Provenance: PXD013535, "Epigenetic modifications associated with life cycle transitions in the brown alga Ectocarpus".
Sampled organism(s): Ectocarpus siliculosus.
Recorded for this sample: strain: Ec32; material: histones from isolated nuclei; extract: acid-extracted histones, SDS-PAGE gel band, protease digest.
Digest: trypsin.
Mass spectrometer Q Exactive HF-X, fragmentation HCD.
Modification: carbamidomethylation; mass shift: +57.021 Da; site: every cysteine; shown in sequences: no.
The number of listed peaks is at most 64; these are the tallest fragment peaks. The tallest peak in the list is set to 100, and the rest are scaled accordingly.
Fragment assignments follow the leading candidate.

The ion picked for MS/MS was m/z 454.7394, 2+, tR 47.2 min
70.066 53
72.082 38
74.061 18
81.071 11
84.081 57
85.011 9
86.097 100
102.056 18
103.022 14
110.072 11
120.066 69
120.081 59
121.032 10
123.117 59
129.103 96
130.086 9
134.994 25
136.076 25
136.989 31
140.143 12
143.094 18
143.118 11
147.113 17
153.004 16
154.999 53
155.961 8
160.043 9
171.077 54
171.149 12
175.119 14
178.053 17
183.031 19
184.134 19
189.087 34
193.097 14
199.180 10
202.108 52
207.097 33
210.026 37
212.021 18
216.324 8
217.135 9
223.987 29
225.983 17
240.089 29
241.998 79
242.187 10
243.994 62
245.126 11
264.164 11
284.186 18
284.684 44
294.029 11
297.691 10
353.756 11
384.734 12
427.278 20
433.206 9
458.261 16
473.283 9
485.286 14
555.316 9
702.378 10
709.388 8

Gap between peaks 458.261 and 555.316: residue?
Difference 97.055, in line with proline (P) (residue mass 97.053).

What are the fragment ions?
86.097 immonium L/I, 120.066 y1, 120.081 immonium F, 84.081 immonium K-NH3, 70.066 immonium P, 189.087 y2-H2O, 207.097 y2, 74.061 immonium T, 102.056 y1-H2O, 458.261 b4, 242.187 b2, 702.378 b6, 555.316 b5, 433.206 y4-H2O

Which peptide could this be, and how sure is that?
KIDTPFST [99%]